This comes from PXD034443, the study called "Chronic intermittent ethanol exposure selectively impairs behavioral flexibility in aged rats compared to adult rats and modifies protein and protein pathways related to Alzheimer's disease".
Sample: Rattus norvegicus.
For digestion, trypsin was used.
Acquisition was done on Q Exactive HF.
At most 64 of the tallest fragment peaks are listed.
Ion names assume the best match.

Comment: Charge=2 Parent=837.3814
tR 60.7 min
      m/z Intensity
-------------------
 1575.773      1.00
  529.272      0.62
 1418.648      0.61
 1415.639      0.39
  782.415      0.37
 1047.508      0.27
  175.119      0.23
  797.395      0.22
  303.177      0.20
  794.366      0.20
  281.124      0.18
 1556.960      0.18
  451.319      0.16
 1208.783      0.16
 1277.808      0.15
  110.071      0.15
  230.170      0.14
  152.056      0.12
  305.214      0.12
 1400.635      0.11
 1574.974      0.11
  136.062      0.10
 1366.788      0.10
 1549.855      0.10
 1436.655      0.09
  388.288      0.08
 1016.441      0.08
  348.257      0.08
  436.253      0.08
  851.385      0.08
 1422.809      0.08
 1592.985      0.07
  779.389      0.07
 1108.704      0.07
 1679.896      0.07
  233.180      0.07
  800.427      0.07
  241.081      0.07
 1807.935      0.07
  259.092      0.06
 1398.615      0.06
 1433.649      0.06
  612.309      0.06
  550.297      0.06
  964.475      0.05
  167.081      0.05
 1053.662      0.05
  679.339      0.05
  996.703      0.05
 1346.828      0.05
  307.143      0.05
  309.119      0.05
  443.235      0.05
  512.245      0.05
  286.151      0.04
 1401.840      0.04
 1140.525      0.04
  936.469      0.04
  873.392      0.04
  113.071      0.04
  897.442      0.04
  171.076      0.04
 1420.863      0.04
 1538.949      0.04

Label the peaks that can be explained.
175.119 y1; 303.177 y2; 529.272 y4; 436.253 b1; 550.297 b2; 679.339 b3; 794.366 b4; 851.385 b5; 964.475 b6; 286.151 y2-17; 512.245 y4-17; 612.309 y5-98; 782.415 y7-98; 897.442 y8-98; 1140.525 y10-98; 1047.508 b7-98; 305.214 tag ion

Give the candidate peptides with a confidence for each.
  (tmtpro)-MNEDGLT(ph)PEQR (0.99)

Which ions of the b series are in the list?
b1, b2, b3, b4, b5 and b6.

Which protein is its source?
Visinin-like protein 1 (Vsnl1, P62762), residues 140 to 150.

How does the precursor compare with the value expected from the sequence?
With a calculated m/z of 837.3799, the error comes to +1.8 ppm.